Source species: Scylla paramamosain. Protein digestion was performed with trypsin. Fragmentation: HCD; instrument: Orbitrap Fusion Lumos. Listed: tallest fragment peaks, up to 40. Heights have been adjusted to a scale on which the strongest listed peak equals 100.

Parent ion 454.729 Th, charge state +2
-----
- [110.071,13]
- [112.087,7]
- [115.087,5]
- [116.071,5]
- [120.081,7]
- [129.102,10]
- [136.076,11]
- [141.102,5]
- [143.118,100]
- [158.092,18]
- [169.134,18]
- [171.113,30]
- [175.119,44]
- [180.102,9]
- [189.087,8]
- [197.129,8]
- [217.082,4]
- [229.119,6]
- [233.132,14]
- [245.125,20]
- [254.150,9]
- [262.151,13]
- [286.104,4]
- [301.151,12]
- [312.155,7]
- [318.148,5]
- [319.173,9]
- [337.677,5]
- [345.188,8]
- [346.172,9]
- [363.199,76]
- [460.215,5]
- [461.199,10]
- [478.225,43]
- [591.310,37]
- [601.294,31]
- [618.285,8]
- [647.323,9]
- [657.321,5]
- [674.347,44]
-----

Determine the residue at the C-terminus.
Arginine, R.

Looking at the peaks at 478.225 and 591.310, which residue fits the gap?
They sit 113.085 apart, and that matches leucine or isoleucine (L/I) (residue mass 113.084).

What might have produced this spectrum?
GLM(+15.99)IDTSR
Confidence: probable

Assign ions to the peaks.
- 112.087: imm(R-17)
- 143.118: a2
- 158.092: y1-17
- 171.113: b2
- 175.119: y1
- 189.087: internal-TS
- 217.082: internal-DT
- 229.119: internal-ID
- 245.125: y2-17
- 254.150: b3-64
- 262.151: y2
- 318.148: b3
- 345.188: y3-18
- 346.172: y3-17
- 363.199: y3
- 460.215: y4-18
- 461.199: y4-17
- 478.225: y4
- 591.310: y5
- 674.347: y6-64

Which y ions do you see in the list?
y1, y2, y3, y4 and y5.

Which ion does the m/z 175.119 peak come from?
m/z 175.119 is due to y1, that is, the last residue (R), charge 1+.

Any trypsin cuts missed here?
Count: 0.